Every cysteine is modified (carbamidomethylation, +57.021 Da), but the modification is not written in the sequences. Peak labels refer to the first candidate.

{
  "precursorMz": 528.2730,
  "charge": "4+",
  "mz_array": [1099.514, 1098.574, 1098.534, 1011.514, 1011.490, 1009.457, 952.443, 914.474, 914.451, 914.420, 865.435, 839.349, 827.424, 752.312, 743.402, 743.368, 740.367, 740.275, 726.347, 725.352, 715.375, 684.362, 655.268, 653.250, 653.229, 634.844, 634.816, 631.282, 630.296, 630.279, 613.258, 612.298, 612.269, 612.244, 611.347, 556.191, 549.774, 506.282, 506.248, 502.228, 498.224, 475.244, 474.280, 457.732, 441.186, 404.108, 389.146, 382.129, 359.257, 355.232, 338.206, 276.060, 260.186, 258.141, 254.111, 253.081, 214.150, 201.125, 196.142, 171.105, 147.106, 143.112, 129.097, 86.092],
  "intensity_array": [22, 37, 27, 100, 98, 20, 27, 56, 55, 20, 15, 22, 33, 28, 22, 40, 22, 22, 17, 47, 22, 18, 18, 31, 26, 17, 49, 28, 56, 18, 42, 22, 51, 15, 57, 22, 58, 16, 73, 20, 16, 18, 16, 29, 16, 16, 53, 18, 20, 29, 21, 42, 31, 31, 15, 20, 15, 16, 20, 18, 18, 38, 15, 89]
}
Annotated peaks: 1011.514 -> y9; 549.774 -> y10(2+); 611.347 -> y5; 630.296 -> b5; 914.451 -> y8; 389.146 -> int. LCD; 612.269 -> b5-H2O; 634.816 -> y12(2+); 725.352 -> b6-H2O; 613.258 -> b5-NH3; 743.368 -> b6; 827.424 -> y7; 653.250 -> int. PSSEHD; 355.232 -> b3; 457.732 -> y8(2+); 1098.534 -> y10; 715.375 -> a6; 338.206 -> b3-NH3; 502.228 -> int. LLCD; 684.362 -> y13(2+); 726.347 -> b6-NH3
Proposed sequence: QLLCDLVGISPSSEHDVLK
Confidence in the match: confident, 99%
PTMs: only the fixed ones
Elemental formula: C91H152N24O31S
Matched intensity: 42%
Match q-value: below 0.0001
Protein: Alpha-aminoadipic semialdehyde synthase, mitochondrial (AASS, Q9UDR5)
Protein positions: 762-780
Organism: Homo sapiens
Observed mass: 2109.063 Da
Order not fixed by the main ion series: Q1-L3, C4-D5, G8-I9, S13-E14, H15-K19

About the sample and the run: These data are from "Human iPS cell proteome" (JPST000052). Taxon: Homo sapiens. Sample conditions: strain: 201B7 (induced pluripotent stem cell line); material: cells. The peptides come from proteins digested with trypsin. The peptides were measured on TripleTOF 5600.